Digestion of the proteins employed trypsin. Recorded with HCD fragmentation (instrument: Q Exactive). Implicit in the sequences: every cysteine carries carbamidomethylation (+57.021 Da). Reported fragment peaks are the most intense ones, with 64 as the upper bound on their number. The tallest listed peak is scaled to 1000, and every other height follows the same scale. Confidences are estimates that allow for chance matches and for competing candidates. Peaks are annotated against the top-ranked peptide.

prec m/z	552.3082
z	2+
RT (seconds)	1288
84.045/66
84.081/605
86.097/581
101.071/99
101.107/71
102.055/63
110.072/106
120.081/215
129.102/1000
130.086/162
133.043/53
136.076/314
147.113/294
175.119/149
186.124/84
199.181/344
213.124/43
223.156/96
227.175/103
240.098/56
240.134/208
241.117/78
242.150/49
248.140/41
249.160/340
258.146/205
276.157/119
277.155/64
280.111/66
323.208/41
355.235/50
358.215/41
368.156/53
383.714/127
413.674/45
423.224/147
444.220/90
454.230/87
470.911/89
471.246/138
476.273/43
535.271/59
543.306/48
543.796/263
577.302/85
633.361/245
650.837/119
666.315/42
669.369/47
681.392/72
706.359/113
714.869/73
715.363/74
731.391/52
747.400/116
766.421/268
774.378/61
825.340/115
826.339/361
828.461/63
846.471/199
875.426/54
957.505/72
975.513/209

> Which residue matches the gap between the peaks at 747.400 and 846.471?
Between the peaks lies a gap of 99.071, matching valine (V), for which the residue mass is 99.068.

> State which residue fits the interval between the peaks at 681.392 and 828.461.
Here the gap is 147.069, a match for phenylalanine (F) with its residue mass of 147.068.

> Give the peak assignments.
y1+ +K (147.113), y2+ +E (276.157), y3+ +F (423.224), y5+ +PL (633.361), y6+ +N (747.400), y7+ +V (846.471), y8+ +E (975.513), b2+ +KE (258.146), b6+ (681.392), b7+ +F (828.461), b8+ +E (957.505), y1-H2O+ (129.102), y1-NH3+ (130.086), b2-H2O+ (240.134), b2-NH3+ (241.117), b4-NH3+ (454.230), a1+ (101.107), precursor-H2O++ (543.306), precursor-NH3++ (543.796), int(PLF) (358.215), imm E-H2O (84.045), imm K-NH3 (84.081), imm L/I (86.097), imm E (102.055), imm F (120.081)

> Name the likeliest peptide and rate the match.
KEVNPLFEK (99%)

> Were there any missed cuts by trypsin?
Count: 1. Location: after K1.

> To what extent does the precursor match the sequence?
Computed m/z 552.3084, giving -0.4 ppm error.

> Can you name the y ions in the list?
y1, y2, y3, y5, y6, y7 and y8.